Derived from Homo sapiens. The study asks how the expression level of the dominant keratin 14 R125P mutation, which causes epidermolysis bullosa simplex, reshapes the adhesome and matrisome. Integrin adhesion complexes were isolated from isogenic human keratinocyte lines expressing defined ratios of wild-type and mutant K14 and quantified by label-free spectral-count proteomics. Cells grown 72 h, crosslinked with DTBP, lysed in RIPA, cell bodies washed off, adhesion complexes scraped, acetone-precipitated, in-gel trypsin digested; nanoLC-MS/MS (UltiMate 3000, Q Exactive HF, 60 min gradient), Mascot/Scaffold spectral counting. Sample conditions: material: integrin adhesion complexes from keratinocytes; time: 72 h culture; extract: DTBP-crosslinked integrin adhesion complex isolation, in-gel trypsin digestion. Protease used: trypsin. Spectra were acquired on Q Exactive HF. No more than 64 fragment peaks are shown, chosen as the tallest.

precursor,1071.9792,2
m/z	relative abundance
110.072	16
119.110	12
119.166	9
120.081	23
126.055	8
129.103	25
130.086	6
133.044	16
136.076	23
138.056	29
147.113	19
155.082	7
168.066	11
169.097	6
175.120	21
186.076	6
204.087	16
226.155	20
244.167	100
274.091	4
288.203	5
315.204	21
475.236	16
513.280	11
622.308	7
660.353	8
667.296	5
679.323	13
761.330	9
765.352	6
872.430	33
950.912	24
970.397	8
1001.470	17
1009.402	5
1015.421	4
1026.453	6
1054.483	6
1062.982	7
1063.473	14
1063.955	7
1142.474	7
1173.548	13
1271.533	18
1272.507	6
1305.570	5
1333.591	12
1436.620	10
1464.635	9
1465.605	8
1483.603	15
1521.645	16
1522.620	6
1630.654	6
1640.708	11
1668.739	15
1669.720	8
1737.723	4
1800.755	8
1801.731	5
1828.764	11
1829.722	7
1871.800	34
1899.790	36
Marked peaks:
120.081: Imm-F
129.103: y1-18
130.086: y1-17
133.044: Imm-C(cam)
147.113: y1
169.097: int AP
226.155: y2-18
244.167: y2
315.204: y3
475.236: y4
513.280: b4
622.308: y5
660.353: b5
667.296: b11^2
679.323: y6
761.330: b13^2
872.430: b7
950.912: y16^2
970.397: y8
1001.470: b8
1015.421: y17^2
1054.483: b9-18
1062.982: parent-18^2
1063.473: parent-17^2
1142.474: y10
1173.548: b10
1271.533: y11
1333.591: b11
1464.635: b12
1465.605: y13-18
1483.603: y13
1521.645: b13
1630.654: y14
1668.739: b14
1800.755: a15
1828.764: b15
1871.800: a16
1899.790: b16
Peptide call: IENRFPDEATC[Carbamidomethyl]MGFC[Carbamidomethyl]APK
Reliability: confident, 99%
Not ruled out: none
Mods: carbamidomethylation on C11 and carbamidomethylation on C15 | Calculated monoisotopic mass: 2141.9333 Da | Intensity explained: 71% | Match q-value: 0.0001 | Protein: Tissue factor pathway inhibitor 2 (TFPI2, P48307) | Position in protein: 135-152 | Observed mass: 2141.944 Da | Stretches of unproven order: N3-R4, P6-D7, A9-T10